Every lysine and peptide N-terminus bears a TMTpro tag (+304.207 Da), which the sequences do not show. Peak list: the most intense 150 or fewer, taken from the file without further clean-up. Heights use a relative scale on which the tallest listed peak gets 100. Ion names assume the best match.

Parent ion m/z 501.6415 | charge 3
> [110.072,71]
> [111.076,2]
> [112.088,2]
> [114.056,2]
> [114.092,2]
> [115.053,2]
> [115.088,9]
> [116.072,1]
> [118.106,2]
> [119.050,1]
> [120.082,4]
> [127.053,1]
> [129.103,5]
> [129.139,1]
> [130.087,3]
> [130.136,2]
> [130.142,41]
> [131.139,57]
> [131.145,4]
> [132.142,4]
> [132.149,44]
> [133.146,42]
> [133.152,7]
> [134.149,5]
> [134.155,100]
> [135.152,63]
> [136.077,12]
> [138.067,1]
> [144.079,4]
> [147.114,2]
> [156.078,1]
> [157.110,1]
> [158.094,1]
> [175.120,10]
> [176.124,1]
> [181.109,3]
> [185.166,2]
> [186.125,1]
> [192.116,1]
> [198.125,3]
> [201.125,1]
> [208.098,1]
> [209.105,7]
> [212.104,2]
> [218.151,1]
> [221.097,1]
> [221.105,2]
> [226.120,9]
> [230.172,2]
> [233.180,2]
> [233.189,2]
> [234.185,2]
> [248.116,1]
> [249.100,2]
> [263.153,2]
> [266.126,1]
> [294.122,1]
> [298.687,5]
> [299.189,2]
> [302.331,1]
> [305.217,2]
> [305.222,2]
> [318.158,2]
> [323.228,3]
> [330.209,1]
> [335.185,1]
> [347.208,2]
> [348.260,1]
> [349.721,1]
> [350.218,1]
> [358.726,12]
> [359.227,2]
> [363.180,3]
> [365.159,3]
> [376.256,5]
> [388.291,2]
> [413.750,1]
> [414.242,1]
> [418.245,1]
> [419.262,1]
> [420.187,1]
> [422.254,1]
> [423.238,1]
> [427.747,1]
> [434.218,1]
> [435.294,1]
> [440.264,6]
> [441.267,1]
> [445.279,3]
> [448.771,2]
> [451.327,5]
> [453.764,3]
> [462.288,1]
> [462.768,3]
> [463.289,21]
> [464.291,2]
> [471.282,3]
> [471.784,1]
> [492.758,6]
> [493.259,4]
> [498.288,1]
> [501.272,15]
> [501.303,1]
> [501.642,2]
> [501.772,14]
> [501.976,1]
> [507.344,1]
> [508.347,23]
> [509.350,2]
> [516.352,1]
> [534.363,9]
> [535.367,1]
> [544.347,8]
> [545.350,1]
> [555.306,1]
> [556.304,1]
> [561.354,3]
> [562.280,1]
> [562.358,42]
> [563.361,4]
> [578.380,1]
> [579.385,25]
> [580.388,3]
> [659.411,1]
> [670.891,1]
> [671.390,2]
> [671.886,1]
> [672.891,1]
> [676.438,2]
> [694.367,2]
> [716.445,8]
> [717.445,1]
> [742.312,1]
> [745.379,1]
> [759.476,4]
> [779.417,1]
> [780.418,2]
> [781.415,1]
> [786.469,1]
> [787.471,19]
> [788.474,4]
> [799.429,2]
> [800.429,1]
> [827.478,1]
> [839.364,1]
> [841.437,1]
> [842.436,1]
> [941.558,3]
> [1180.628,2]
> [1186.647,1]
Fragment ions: 110.072 imm(H), 111.076 imm(H) isotope, 129.139 reporter ion, 130.136 reporter ion, 130.142 reporter ion, 131.139 reporter ion, 131.145 reporter ion, 132.142 reporter ion, 132.149 reporter ion, 133.146 reporter ion, 133.152 reporter ion, 134.149 reporter ion, 134.155 reporter ion, 135.152 reporter ion, 181.109 internal-HA-CO, 198.125 internal-PQ-CO, 209.105 internal-HA, 226.120 internal-PQ, 266.126 internal-QH, 305.217 whole tag, 348.260 a_1, 358.726 y_4++, 359.227 y_4++ isotope, 363.180 internal-PQH, 376.256 b_1, 414.242 y_5-NH3++, 434.218 internal-PQHA, 435.294 a_2, 445.279 b_2-H2O, 451.327 y_1, 453.764 b_6-H2O++, 462.768 b_6++, 463.289 b_2, 464.291 b_2 isotope, 471.282 y_6++, 471.784 y_6++ isotope, 498.288 b_7++, 501.642 p+++, 501.976 p+++ isotope, 508.347 y_2, 509.350 y_2 isotope, 534.363 a_3, 535.367 a_3 isotope, 544.347 b_3-H2O, 545.350 b_3-H2O isotope, 562.358 b_3, 563.361 b_3 isotope, 579.385 y_3, 580.388 y_3 isotope, 659.411 b_4, 716.445 y_4, 717.445 y_4 isotope, 759.476 a_5, 787.471 b_5, 788.474 b_5 isotope, 827.478 y_5-NH3, 941.558 y_6
Best match: ASVPQHAGK [high, 99%]
Share of listed intensity explained: 77%; From protein: Nucleolar and coiled-body phosphoprotein 1 (Nolc1, E9Q5C9); Position in protein: 115-123; Species: Mus musculus; Measured neutral mass: 1501.903 Da; Order taken from the database: none

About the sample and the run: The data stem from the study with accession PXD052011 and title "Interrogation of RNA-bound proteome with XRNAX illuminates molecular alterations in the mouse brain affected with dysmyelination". Sample source (organism): Mus musculus. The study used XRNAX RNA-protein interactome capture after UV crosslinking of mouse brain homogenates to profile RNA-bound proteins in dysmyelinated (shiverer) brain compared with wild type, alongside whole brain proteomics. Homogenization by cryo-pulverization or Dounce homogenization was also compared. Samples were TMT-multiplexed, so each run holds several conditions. Conditions of this sample: material: whole brain. Proteins were subjected to digestion with trypsin. Instrument used: Q Exactive HF-X. Fragmentation used: HCD.